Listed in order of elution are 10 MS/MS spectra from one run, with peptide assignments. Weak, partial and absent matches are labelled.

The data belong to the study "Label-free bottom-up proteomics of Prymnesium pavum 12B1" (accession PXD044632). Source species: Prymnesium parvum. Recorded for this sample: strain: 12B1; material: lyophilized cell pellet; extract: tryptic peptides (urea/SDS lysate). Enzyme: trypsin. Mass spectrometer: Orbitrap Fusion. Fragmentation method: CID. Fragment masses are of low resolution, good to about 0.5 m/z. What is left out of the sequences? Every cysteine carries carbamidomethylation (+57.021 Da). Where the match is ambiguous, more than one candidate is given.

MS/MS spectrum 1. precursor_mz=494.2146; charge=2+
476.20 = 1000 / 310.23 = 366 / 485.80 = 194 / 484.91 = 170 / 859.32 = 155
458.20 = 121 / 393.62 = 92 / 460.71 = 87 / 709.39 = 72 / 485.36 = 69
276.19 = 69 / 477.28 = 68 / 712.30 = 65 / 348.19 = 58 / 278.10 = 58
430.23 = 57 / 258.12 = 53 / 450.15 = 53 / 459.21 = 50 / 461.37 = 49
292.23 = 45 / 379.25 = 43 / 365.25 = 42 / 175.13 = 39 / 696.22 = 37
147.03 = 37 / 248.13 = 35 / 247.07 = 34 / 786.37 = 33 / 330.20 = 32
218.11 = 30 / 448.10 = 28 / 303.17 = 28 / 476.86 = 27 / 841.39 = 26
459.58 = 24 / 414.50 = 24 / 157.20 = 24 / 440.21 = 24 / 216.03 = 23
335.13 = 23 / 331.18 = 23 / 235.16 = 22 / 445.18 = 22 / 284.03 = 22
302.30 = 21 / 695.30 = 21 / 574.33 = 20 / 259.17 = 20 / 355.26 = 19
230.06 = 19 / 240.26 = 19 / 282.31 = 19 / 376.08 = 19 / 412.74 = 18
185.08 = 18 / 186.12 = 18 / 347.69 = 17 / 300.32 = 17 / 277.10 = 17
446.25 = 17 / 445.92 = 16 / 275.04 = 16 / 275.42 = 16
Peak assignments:
y2 +EK	276.19
y5 +MCE	696.22
y6 +Y	859.32
y6++	430.23
b2 +KY	292.23
b5 +MCE	712.30
y2-H2O	258.12
b5-NH3	695.30
p-H2O++	484.91
Match: KYMCEEK
Confidence: moderate

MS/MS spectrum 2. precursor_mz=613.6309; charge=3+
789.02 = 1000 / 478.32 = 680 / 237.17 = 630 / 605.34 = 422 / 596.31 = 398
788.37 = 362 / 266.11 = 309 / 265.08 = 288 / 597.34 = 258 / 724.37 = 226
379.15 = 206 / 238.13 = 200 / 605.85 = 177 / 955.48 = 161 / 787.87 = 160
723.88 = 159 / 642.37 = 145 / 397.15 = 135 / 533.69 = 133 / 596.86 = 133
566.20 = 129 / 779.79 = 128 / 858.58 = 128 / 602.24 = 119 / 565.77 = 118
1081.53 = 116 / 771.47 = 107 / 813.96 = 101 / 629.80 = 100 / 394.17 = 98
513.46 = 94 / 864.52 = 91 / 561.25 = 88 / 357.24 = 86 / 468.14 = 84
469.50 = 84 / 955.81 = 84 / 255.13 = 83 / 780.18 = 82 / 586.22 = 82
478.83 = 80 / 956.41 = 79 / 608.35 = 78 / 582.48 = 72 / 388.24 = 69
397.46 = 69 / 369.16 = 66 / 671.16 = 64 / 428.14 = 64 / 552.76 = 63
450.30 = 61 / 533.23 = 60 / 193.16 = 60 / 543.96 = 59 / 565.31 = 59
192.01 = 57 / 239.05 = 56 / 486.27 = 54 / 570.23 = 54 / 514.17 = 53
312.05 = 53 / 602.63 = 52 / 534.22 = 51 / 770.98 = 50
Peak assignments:
y11++	565.77
y12++ +Q	629.80
y15++ +EST	788.37
b2 +TY	265.08
b3 +E	394.17
b8++	468.14
y3-NH3	357.24
b14-H2O++	724.37
a2	237.17
Match: TYESTQPQAGSLSDAKR
Confidence: strong

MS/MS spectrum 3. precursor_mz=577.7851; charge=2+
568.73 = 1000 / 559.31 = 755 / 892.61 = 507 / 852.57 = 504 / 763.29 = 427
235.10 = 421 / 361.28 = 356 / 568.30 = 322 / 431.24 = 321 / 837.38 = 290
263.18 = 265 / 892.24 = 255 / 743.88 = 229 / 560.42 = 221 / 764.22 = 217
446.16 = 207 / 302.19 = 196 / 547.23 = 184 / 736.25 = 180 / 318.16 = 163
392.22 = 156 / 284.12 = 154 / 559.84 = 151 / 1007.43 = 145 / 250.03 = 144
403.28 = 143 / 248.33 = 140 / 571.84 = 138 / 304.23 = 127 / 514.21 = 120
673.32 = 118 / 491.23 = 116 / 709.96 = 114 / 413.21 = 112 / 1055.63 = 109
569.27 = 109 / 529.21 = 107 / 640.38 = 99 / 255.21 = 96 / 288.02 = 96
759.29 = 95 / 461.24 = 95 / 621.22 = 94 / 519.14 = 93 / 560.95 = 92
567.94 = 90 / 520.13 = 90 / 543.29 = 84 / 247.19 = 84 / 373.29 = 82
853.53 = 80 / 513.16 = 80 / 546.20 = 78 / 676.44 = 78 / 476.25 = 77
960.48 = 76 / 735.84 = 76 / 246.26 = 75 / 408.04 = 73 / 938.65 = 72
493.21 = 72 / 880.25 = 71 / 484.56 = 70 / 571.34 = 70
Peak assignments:
y2 +LR	288.02
y4 +TG	446.16
y5 +T	547.23
y6 +E	676.44
y7 +S	763.29
y8 +E	892.61
y9 +Y	1055.63
b2 +VY	263.18
b3 +E	392.22
y5-H2O	529.21
b4-H2O	461.24
a2	235.10
p-H2O++	568.73
y7 isotope	764.22
Match: VYESETTGLR
Confidence: very strong

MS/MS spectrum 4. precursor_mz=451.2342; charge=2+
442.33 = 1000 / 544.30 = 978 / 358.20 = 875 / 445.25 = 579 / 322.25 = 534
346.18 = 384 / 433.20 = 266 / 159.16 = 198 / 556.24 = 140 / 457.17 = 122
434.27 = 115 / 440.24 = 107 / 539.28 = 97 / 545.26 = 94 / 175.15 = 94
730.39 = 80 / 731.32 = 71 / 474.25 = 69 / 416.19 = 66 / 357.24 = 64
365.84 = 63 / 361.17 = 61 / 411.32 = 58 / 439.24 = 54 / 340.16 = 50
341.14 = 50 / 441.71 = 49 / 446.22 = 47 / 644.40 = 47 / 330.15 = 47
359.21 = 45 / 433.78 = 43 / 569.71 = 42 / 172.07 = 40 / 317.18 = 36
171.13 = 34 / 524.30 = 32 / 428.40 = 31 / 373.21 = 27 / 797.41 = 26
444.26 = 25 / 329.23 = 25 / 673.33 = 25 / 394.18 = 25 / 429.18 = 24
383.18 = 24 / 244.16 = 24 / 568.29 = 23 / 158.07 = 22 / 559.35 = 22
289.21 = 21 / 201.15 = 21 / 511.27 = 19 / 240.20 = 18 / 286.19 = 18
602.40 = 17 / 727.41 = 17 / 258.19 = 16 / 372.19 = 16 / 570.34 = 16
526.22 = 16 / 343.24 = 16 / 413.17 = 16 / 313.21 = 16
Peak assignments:
y1 +R	175.15
y2 +N	289.21
y3 +G	346.18
y4 +V	445.25
y5 +V	544.30
y6 +W	730.39
y7++ +G	394.18
b2 +NG	172.07
b3 +W	358.20
b4 +V	457.17
b5 +V	556.24
y1-NH3	158.07
y3-NH3	329.23
b3-H2O	340.16
b4-H2O	439.24
b4-NH3	440.24
b5-NH3	539.28
a3	330.15
p-H2O++	442.33
W immonium	159.16
b3 isotope	359.21
y4 isotope	446.22
y5 isotope	545.26
Match: NGWVVGNR
Confidence: very strong

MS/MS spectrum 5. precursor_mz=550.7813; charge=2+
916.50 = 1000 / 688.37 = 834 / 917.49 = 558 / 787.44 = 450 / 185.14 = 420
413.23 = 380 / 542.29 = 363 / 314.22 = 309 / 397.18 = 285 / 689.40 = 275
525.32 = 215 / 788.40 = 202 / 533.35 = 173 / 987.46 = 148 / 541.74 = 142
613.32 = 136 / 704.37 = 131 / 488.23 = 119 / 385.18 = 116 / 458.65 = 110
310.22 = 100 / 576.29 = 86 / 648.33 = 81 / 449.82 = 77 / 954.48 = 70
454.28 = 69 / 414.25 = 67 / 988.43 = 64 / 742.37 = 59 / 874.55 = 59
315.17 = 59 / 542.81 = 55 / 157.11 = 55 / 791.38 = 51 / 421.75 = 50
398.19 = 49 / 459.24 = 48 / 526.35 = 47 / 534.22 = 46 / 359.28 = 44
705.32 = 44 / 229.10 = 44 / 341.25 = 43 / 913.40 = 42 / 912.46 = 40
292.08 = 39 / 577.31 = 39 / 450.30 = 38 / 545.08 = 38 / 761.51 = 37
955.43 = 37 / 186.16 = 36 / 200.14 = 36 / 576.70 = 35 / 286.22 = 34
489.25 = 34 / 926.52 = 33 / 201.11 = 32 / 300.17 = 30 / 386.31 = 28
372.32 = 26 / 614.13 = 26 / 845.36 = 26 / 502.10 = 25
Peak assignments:
y2 +YK	310.22
y3 +S	397.18
y4 +Q	525.32
y5 +Y	688.37
y6 +V	787.44
y7 +E	916.50
y7++	458.65
y8 +A	987.46
b2 +LA	185.14
b3 +E	314.22
b4 +V	413.23
b5 +Y	576.29
b6 +Q	704.37
b7 +S	791.38
b8 +Y	954.48
a2	157.11
a3	286.22
a8	926.52
y6-H2O++ or a4	385.18
p-H2O++	541.74
y3 isotope	398.19
b4 isotope	414.25
y4 isotope	526.35
y5 isotope	689.40
b6 isotope	705.32
y6 isotope	788.40
y7 isotope	917.49
b8 isotope	955.43
y8 isotope	988.43
Match: LAEVYQSYK
Confidence: very strong

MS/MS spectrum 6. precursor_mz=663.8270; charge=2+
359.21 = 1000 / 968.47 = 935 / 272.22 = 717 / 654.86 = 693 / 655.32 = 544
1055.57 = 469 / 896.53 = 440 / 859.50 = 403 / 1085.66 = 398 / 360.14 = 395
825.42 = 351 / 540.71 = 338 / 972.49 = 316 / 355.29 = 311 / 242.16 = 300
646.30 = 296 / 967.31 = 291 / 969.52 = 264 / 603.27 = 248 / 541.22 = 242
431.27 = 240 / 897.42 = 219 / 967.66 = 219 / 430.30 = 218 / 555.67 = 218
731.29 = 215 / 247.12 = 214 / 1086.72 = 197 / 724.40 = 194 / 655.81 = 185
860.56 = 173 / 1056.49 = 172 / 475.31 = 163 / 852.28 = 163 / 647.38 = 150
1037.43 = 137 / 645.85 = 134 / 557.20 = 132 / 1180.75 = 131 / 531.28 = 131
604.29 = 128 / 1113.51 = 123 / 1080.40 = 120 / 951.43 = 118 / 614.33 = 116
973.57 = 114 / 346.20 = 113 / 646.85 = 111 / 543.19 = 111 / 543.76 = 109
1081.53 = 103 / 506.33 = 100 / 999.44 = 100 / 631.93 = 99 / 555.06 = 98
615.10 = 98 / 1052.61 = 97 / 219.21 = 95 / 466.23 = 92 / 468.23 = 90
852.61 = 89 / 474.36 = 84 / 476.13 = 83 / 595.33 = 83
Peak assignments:
y2 +PR	272.22
y3 +S	359.21
y4 +A	430.30
y5 +T	531.28
y7 +M(+15.99)M(+15.99)	825.42
y8 +A	896.53
y10 +LA	1080.40
y10++	540.71
y11++ +F	614.33
b2 +VF	247.12
b4 +LA	431.27
b9	968.47
b10 +S	1055.57
b10-H2O	1037.43
a2	219.21
a5	474.36
p-H2O++	654.86
b9 isotope	969.52
b10 isotope	1056.49
y10 isotope	1081.53
Match: VFLAAM(+15.99)M(+15.99)TASPR
Confidence: very strong

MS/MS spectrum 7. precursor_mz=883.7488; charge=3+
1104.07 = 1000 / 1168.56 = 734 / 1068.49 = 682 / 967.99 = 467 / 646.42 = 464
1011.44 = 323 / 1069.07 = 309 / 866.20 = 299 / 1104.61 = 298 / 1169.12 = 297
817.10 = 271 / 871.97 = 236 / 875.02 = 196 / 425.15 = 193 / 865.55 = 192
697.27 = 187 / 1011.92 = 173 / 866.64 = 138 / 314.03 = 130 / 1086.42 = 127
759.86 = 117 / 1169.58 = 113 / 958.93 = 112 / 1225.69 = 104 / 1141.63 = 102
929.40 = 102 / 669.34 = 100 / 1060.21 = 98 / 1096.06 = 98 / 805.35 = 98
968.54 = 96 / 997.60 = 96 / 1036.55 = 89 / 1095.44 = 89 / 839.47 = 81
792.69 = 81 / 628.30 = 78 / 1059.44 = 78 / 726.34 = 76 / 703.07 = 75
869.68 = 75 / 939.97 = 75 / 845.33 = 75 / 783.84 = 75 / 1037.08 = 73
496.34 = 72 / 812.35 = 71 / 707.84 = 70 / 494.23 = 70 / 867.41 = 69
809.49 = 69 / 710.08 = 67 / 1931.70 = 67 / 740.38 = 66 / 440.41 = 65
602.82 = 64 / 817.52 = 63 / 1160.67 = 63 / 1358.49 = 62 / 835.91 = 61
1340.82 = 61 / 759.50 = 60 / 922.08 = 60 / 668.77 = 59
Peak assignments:
y10++	602.82
y11++ +S	646.42
y12++ +L	703.07
y13++ +L	759.86
y17++	967.99
y18++ +S	1011.44
y19++ +N	1068.49
y20++ +A	1104.07
y21++ +E	1168.56
y22+++ +I	817.10
b3 +EAI	314.03
b6 +EAN	628.30
b13	1358.49
y17-H2O++	958.93
y19-H2O++	1059.44
b4-H2O	425.15
b5-H2O	496.34
b7-H2O	697.27
a9	845.33
y20-H2O++ or y20-NH3++	1095.44
Match: EAIEANSGTCVLLSPTTNRPM(+15.99)DEK
Confidence: strong

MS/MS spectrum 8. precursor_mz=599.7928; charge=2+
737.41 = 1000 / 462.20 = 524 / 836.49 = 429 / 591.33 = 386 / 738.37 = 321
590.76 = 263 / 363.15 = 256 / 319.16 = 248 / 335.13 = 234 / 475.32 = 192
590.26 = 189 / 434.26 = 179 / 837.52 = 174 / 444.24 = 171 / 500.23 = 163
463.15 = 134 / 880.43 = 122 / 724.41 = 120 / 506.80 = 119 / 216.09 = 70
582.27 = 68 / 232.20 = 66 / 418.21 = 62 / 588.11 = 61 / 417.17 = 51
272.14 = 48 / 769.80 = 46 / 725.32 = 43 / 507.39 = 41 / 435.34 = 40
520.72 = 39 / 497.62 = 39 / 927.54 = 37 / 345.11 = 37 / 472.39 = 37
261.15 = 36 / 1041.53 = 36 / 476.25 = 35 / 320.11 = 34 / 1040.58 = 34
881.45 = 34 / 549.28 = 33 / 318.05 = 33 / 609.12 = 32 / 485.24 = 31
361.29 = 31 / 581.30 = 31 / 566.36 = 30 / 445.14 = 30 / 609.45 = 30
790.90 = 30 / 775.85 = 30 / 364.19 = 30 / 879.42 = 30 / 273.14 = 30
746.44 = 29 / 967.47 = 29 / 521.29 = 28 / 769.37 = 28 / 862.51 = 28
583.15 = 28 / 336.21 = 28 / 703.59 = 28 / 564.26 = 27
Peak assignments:
y2 +GR	232.20
y3 +S	319.16
y4 +V	418.21
y5 +G	475.32
y6 +D	590.26
y7 +F	737.41
y8 +V	836.49
y10 +GF	1040.58
y10++	520.72
y11++ +G	549.28
b3 +TGG	216.09
b4 +F	363.15
b5 +V	462.20
b6 +F	609.45
b7 +D	724.41
b9 +GV	880.43
b10 +S	967.47
b4-H2O	345.11
b5-H2O	444.24
b9-H2O	862.51
a4	335.13
a5	434.26
a6	581.30
p-H2O++	590.76
b4 isotope	364.19
b5-H2O isotope	445.14
b5 isotope	463.15
y5 isotope	476.25
b7 isotope	725.32
y7 isotope	738.37
y8 isotope	837.52
b9 isotope	881.45
Match: TGGFVFDGVSGR
Confidence: very strong

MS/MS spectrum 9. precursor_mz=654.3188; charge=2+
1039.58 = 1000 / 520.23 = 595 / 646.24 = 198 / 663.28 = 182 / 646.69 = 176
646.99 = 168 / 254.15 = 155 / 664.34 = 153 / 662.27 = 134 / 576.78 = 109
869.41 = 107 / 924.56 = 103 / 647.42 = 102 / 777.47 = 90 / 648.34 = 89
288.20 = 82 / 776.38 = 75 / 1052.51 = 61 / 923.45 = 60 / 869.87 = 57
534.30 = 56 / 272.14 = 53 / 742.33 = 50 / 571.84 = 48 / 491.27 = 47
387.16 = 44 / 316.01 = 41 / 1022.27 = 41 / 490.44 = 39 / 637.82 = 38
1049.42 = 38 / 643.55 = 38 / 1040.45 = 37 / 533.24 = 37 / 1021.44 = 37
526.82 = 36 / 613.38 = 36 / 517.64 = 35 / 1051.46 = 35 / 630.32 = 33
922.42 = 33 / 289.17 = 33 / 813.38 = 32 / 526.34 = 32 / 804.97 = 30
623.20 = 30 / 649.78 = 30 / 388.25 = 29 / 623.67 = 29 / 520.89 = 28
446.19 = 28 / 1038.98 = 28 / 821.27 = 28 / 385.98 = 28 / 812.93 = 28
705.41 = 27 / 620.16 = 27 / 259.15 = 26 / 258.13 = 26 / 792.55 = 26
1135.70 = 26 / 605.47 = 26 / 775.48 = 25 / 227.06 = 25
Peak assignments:
y2 +LR	288.20
y4 +SD	490.44
y6 +GD	662.27
y7 +I	775.48
y8 +F	922.42
b2 +WA	258.13
b4 +QF	533.24
b5 +I	646.24
Match: WAQFIGDSDLR
Confidence: strong

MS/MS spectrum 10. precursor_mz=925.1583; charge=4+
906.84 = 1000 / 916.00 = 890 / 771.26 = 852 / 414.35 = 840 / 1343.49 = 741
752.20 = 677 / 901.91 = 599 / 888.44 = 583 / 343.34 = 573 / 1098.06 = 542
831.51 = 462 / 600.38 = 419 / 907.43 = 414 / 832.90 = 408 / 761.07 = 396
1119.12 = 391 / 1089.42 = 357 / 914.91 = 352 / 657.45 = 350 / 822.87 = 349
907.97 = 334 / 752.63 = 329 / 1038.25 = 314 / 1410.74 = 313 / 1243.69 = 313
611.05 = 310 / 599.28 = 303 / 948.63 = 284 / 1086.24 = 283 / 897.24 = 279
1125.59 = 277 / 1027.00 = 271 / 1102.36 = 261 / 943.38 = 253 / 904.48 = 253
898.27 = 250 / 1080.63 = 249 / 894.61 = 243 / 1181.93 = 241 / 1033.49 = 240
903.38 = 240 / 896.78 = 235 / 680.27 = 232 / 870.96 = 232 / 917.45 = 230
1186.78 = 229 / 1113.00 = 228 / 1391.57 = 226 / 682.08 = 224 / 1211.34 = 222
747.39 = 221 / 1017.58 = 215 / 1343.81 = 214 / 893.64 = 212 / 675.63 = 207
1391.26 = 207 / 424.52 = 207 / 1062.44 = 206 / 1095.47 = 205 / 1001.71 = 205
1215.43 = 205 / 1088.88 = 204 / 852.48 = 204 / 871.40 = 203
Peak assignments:
y3 +PAR	343.34
y4 +A	414.35
y5 +W	600.38
y6 +G	657.45
y10	1125.59
y17++	903.38
y20++ +GTC	1062.44
y21++ +A	1098.06
b24++	1243.69
b26++ +SI	1343.49
y17-H2O++	894.61
b7-NH3	680.27
b27-H2O++	1391.26
Match: ASGFYNGAECTCNAAGTCQSAGHISIIQNGWAPAR
Confidence: strong